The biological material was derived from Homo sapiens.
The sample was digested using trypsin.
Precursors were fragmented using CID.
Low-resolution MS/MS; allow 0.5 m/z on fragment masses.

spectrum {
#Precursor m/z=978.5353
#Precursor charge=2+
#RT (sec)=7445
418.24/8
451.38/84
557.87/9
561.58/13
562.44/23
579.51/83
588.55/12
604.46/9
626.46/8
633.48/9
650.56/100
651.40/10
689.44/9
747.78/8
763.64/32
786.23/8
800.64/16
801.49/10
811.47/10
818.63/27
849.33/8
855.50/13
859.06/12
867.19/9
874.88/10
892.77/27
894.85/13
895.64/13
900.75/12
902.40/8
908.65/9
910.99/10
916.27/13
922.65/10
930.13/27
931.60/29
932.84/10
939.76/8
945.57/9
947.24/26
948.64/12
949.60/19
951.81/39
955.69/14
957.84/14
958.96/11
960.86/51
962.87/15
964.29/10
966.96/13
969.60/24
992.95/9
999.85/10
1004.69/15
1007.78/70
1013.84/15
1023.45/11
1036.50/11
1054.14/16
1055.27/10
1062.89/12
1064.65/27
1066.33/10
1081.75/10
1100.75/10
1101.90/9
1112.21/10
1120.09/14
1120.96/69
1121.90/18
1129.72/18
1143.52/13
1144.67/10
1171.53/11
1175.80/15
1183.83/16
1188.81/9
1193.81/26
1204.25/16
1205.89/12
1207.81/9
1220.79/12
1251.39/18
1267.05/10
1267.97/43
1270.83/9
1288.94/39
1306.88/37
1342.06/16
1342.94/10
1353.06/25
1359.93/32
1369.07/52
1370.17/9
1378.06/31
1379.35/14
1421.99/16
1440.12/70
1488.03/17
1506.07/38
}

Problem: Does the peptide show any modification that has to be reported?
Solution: Yes - a TMTpro tag on K15.

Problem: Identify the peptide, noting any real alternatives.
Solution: TSQTVATFLDELAQK[TMTpro] (0.99)

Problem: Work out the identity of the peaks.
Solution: 418.24 -> b4 | 451.38 -> y1 | 579.51 -> y2 | 588.55 -> b6 | 650.56 -> y3 | 651.40 -> y3 13C | 689.44 -> b7 | 763.64 -> y4 | 818.63 -> b8-H2O | 892.77 -> y5 | 931.60 -> b9-H2O | 949.60 -> b9 | 969.60 -> parent-H2O^2 | 1007.78 -> y6 | 1064.65 -> b10 | 1120.96 -> y7 | 1121.90 -> y7 13C | 1175.80 -> b11-H2O | 1193.81 -> b11 | 1267.97 -> y8 | 1288.94 -> b12-H2O | 1306.88 -> b12 | 1359.93 -> b13-H2O | 1369.07 -> y9 | 1370.17 -> y9 13C | 1378.06 -> b13 | 1440.12 -> y10 | 1488.03 -> b14-H2O | 1506.07 -> b14

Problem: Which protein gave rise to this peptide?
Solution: Thimet oligopeptidase (THOP1, P52888), residues 287 to 301.

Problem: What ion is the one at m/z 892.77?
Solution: m/z 892.77 is assigned as y5, that is, the last 5 residues (ELAQK), charge 1+.

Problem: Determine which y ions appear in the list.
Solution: y1, y2, y3, y4, y5, y6, y7, y8, y9 and y10.